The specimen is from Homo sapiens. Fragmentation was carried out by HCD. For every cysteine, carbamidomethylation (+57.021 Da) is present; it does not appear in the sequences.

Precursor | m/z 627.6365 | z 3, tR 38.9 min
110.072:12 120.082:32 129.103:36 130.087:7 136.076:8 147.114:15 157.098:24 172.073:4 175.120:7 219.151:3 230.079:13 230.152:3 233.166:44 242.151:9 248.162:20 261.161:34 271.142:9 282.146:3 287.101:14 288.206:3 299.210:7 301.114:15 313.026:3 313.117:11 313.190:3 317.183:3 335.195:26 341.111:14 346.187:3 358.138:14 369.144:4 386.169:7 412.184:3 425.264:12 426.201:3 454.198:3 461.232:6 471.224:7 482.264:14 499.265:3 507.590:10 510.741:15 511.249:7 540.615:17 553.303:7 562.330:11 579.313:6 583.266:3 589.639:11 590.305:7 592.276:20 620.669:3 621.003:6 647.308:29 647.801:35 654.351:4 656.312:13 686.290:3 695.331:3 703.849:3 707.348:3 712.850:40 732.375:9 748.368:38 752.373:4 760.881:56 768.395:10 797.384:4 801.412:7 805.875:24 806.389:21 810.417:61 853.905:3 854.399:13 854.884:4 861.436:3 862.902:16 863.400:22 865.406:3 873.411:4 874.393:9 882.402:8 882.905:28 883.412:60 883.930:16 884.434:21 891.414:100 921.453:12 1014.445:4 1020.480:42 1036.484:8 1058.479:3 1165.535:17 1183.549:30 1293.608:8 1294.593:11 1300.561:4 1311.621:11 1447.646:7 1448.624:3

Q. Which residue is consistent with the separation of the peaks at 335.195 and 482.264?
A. Subtraction gives 147.069, which matches the residue mass of phenylalanine (F) (147.068).

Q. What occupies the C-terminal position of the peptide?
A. The residue is lysine (K).

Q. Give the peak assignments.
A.
y(1)	147.114
y(2)	248.162
y(3)	335.195
y(4)	482.264
y(5)	553.303
y(6)	654.351
y(7)	768.395
y(9)	1020.480
y(9)++	510.741
y(10)	1183.549
y(10)++	592.276
y(11)++	656.312
y(12)++	712.850
y(13)++	748.368
y(14)++	805.875
y(15)++	862.902
y(16)++	891.414
b(2)	157.098
b(3)	271.142
b(4)	386.169
y(1)-NH3	130.087
y(2)-H2O	230.152
y(3)-H2O	317.183
y(8)-H2O	865.406
y(10)-H2O	1165.535
y(10)-H2O++	583.266
y(12)-H2O++	703.849
y(15)-H2O++	853.905
y(16)-H2O++	882.402
y(16)-NH3++	882.905
b(4)-NH3	369.144
a(2)	129.103
int. GN	172.073
int. ND	230.079
int. LQ	242.151
int. GND	287.101
int. NDA	301.114
int. ALQ	313.190
int. GNDA	358.138
imm(H)	110.072
imm(F)	120.082
imm(Y)	136.076
y(15)++ isotope	863.400
y(16)-NH3++ isotope	883.412

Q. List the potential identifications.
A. VGNDALQYHN(+0.98)NTAFSTK (0.95)

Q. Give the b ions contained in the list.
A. b2, b3 and b4.

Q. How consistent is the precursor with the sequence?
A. The error is +9.4 ppm relative to the theoretical m/z of 627.6306.

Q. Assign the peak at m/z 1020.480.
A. The peak at m/z 1020.480 belongs to y(9), i.e. the last 9 residues (HNNTAFSTK), charge 1+.